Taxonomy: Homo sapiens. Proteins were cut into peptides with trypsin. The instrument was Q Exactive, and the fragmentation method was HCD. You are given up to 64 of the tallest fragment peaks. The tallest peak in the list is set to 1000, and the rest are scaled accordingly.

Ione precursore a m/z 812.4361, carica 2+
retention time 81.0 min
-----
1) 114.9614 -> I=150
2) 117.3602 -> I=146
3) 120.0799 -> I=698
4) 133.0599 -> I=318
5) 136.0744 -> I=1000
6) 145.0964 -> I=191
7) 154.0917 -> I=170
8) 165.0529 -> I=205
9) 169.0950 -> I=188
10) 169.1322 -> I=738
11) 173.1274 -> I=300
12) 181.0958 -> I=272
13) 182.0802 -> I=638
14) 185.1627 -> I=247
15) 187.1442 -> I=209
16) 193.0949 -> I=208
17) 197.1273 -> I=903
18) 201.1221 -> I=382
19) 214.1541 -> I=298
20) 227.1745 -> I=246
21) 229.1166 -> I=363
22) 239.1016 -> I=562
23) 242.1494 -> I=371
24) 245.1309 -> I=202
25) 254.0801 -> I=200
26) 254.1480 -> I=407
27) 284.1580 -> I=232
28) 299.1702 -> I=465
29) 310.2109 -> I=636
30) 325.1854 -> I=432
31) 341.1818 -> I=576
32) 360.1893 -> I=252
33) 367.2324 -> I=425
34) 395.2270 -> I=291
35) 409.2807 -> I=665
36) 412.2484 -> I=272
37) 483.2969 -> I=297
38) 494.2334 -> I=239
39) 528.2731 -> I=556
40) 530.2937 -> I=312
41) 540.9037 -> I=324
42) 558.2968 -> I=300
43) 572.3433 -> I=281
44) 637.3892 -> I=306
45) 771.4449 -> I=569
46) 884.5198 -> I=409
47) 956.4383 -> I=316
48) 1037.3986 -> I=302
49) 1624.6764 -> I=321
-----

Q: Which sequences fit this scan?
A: QIGLYPVLVIDSSGY
ID confidence: near certain, 99%
Also possible: none found

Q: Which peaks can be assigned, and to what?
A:
182.08 → y1 +Y
239.10 → y2 +G
242.15 → b2 +QI
299.17 → b3 +G
884.52 → b8
395.23 → b4-NH3
214.15 → a2
310.21 → int PVL
360.19 → int YPV
409.28 → int PVLV
637.39 → int PVLVID
136.07 → Imm-Y

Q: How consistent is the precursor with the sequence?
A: The m/z should be 812.4351 in theory, so the error is +1.3 ppm.

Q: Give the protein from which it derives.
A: Polymeric immunoglobulin receptor (PIGR, P01833), residues 168 to 182.

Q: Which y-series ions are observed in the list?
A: y1 and y2.